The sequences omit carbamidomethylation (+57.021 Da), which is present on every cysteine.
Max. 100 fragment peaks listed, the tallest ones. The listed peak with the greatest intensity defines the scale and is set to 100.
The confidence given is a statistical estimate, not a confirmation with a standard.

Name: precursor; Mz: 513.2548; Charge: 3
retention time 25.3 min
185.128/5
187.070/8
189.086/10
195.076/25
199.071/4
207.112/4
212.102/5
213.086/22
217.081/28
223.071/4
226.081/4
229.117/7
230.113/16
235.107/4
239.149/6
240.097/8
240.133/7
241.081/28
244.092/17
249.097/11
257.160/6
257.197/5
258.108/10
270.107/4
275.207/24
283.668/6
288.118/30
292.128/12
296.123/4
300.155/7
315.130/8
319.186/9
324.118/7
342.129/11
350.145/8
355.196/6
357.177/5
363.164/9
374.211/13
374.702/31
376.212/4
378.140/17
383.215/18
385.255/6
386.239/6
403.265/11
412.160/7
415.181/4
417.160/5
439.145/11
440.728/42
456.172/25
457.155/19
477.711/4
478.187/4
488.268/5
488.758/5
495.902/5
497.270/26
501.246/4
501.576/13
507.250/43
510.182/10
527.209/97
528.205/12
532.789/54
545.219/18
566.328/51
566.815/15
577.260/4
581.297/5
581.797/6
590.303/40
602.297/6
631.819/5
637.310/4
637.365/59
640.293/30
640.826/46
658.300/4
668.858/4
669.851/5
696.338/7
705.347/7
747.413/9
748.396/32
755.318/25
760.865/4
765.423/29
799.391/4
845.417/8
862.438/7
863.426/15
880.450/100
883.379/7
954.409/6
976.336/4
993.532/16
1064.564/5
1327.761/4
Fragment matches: internal-AI = 185.128, internal-DA = 187.070, internal-TD-CO = 189.086, internal-TD-H2O = 199.071, internal-AY-CO = 207.112, internal-TD = 217.081, internal-ID = 229.117, a2 = 230.113, internal-AY = 235.107, b2-H2O = 240.097, b2-NH3 = 241.081, internal-DQ = 244.092, internal-QK = 257.160, y2-H2O = 257.197, b2 = 258.108, internal-TDA-H2O = 270.107, y2 = 275.207, y4 2+ = 283.668, internal-TDA = 288.118, internal-YQ = 292.128, internal-DAI = 300.155, internal-DQA = 315.130, y5 2+ = 319.186, b3-NH3 = 342.129, internal-IDQ = 357.177, internal-QAY = 363.164, y6-NH3 2+ = 374.702, y6 2+ = 383.215, y3-H2O = 385.255, y3-NH3 = 386.239, y3 = 403.265, internal-DAID = 415.181, internal-ETDA = 417.160, y7 2+ = 440.728, b4-H2O = 456.172, b4-NH3 = 457.155, y8-H2O 2+ = 488.268, y8-NH3 2+ = 488.758, y8 2+ = 497.270, p-H2O 3+ = 507.250, b5-H2O = 527.209, y9 2+ = 532.789, b5 = 545.219, y4 = 566.328, y10-H2O 2+ = 581.297, y10-H2O 2+ isotope = 581.797, y10 2+ = 590.303, y11-H2O 2+ = 631.819, y5 = 637.365, b6-H2O = 640.293, y11 2+ = 640.826, b6 = 658.300, y12 2+ = 705.347, y6-NH3 = 748.396, b7-H2O = 755.318, y6 = 765.423, y7-H2O = 862.438, y7-NH3 = 863.426, y7 = 880.450, b8-H2O = 883.379, b9-H2O = 954.409, y8 = 993.532, y9 = 1064.564
Peptide: QETDAIDQAYQKK
Confidence: 99%
Could also be: none
Elemental formula: C65H104N18O25 | Mass error: +0.4 ppm | Explained intensity: 80% | Bond coverage: 11 of 12 | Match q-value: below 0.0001 | Measured neutral mass: 1536.743 Da | Stretches of unproven order: none

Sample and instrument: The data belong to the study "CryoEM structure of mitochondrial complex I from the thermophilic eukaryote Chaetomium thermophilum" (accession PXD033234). Taxon: Thermochaetoides thermophila. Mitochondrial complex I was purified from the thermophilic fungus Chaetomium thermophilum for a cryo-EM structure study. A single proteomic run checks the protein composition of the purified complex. Purified complex I reduced with TCEP, alkylated with IAA, digested on S-Trap, C18 desalted; nanoLC on 50 cm C18 column, 45 min gradient, Orbitrap Fusion Lumos data-dependent HCD. Conditions of this sample: material: purified mitochondrial complex I. The protease here was trypsin. The mass spectrometer used was Orbitrap Fusion Lumos, with HCD as the fragmentation method.